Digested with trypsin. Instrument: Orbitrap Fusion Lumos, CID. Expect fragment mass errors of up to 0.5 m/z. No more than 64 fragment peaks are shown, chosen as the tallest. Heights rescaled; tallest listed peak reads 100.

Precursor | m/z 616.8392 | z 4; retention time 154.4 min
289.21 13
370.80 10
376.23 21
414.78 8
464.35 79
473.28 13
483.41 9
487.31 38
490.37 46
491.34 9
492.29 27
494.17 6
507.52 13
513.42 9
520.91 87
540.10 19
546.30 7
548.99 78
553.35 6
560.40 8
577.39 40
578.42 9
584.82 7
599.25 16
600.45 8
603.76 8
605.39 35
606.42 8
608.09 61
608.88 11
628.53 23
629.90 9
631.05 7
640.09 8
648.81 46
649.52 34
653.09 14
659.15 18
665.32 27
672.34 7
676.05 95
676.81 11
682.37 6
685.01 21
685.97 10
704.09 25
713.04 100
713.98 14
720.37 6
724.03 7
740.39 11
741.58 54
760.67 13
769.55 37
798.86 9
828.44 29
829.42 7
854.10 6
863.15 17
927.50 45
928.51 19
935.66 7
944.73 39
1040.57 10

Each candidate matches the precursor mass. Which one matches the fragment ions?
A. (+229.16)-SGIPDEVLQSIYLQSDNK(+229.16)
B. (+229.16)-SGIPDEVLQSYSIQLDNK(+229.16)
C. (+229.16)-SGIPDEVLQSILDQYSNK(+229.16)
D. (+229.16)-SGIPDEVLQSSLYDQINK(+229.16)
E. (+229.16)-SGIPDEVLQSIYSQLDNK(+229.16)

C, sequence (+229.16)-SGIPDEVLQSILDQYSNK(+229.16). Tally of matched b and y ions: 12 for A, 11 for B, 17 for C, 12 for D and 12 for E.

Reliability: near certain
Peak annotations: y1 376.23, y2 490.37, y3 577.39, y4 740.39, y4(2+) 370.80, y6(2+) 492.29, y7(2+) 548.99, y8(2+) 605.39, y9(2+) 648.81, y10(2+) 713.04, y11(2+) 769.55, b3 487.31, b6 828.44, b7 927.50, b8 1040.57, b9(2+) 584.82, b10(2+) 628.53, b11(2+) 685.01, b12(2+) 741.58, b13(2+) 798.86, b14(2+) 863.15, b15(2+) 944.73, y2-NH3 473.28, y3-NH3 560.40, b11-H2O(2+) 676.05, b14-H2O(2+) 854.10, b15-H2O(2+) 935.66, a1 or y3(2+) 289.21, y2 isotope 491.34, y3 isotope 578.42, b6 isotope 829.42, b7 isotope 928.51